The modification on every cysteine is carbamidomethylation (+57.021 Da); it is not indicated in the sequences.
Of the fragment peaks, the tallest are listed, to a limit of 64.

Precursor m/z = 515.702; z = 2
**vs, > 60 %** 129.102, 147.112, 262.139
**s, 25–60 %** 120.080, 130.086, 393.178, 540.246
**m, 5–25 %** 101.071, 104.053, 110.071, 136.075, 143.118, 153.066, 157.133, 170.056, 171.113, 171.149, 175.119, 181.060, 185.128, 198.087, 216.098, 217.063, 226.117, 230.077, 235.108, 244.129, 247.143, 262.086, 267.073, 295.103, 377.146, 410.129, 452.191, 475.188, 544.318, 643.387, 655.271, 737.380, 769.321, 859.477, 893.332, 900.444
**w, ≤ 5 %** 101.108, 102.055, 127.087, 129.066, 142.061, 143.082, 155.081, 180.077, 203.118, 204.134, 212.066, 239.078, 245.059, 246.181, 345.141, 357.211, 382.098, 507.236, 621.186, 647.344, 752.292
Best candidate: M(ox)NNDFMDK
Confidence: 99%
Formula: C41H63N11O16S2
Precursor neutral mass: 1029.389 Da
Residues the ladder does not order: M1-N2
Identified fragments: 101.108 is Imm-K, 104.053 is Imm-M, 120.080 is Imm-F, 129.102 is y(1)-H2O, 130.086 is y(1)-NH3, 147.112 is y(1), 198.087 is b(2)-CH4SO, 230.077 is internal ND, 244.129 is y(2)-H2O, 245.059 is b(2)-NH3, 262.086 is b(2), 262.139 is y(2), 377.146 is internal NDF, 393.178 is y(3), 540.246 is y(4), 655.271 is y(5), 752.292 is y(6)-NH3, 769.321 is y(6)

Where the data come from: Protease: trypsin. The mass spectrometer used for acquisition was Q Exactive. Where isotope peaks gave a fragment's charge, it was converted to its singly charged m/z.